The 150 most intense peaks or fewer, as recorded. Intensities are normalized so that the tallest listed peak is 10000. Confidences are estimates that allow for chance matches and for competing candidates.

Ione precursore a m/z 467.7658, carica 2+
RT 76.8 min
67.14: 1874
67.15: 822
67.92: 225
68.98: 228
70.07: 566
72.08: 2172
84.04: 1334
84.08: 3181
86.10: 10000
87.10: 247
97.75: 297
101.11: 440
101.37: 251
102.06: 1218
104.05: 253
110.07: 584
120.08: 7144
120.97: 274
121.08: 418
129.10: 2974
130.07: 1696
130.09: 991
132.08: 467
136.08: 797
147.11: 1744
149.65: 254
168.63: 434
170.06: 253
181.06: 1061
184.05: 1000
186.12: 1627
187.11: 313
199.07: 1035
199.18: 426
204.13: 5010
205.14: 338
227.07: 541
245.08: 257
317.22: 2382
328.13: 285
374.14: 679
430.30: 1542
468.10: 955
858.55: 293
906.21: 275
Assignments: y1 = 147.11; y2 = 204.13; y3 = 317.22; y4 = 430.30; b2 = 245.08; y1-H2O = 129.10; y1-NH3 = 130.09; y2-H2O = 186.12; y2-NH3 = 187.11; b2-H2O = 227.07; b3-H2O = 374.14; a1 = 102.06; E-H2O immonium = 84.04; K-NH3 immonium = 84.08; L/I immonium = 86.10; K immonium = 101.11; F immonium = 120.08; L/I immonium iso1 = 87.10; F immonium iso1 = 121.08; y2 iso1 = 205.14
Peptide matches:
1. EDFLLLGK: 0.99
Error: -0.1 ppm; Organism: Priestia megaterium; Neutral mass: 933.517 Da

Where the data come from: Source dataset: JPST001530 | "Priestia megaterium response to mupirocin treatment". Taxonomy: Priestia megaterium NBRC 15308 = ATCC 14581. Conditions of this sample: strain: NBRC 15308 (ATCC 14581). Digestion enzyme: trypsin. The mass spectrometer used for acquisition was Q Exactive.